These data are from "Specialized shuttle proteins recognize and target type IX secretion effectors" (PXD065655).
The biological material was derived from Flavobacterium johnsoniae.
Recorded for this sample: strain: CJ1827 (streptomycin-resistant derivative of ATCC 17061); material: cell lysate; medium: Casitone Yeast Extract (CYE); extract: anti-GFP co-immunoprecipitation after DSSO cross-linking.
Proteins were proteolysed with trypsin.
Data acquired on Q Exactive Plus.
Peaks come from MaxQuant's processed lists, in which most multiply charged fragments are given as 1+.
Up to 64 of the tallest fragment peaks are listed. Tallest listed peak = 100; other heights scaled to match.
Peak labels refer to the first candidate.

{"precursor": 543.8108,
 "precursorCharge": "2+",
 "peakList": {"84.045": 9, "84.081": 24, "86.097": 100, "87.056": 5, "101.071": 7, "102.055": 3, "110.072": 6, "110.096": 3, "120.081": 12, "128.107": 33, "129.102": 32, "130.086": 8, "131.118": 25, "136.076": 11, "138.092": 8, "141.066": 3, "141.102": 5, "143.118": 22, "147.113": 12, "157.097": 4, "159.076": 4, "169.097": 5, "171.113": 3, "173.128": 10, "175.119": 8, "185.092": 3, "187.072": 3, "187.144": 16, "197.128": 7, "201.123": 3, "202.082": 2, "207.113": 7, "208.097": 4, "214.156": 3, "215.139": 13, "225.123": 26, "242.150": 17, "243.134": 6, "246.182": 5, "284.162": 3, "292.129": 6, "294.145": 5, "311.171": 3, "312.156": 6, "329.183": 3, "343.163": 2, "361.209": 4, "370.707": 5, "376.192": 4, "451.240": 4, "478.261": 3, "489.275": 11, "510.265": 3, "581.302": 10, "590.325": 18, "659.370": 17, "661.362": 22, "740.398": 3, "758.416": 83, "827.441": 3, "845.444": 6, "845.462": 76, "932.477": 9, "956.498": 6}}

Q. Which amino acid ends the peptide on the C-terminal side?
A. It is lysine (K).

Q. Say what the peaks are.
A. immonium Q-17 = 84.045 | immonium K-17 = 84.081 | immonium L/I = 86.097 | immonium Q = 101.071 | y1-18 = 129.102 | y1-17 = 130.086 | y1 = 147.113 | a2 = 214.156 | b2-17 = 225.123 | b2 = 242.150 | y2 = 246.182 | b3-18 = 311.171 | b3-17 = 312.156 | b3 = 329.183 | internal QDV = 343.163 | y3 = 361.209 | y9-18^2 = 478.261 | y4 = 489.275 | y6 = 659.370 | y8 = 845.462 | y9-17 = 956.498

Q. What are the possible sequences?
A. LQSVGLQDVK (confidence 99%)

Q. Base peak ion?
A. Assignment for m/z 86.097: immonium L/I, i.e. the immonium ion of leucine or isoleucine.

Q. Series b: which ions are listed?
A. b2 and b3.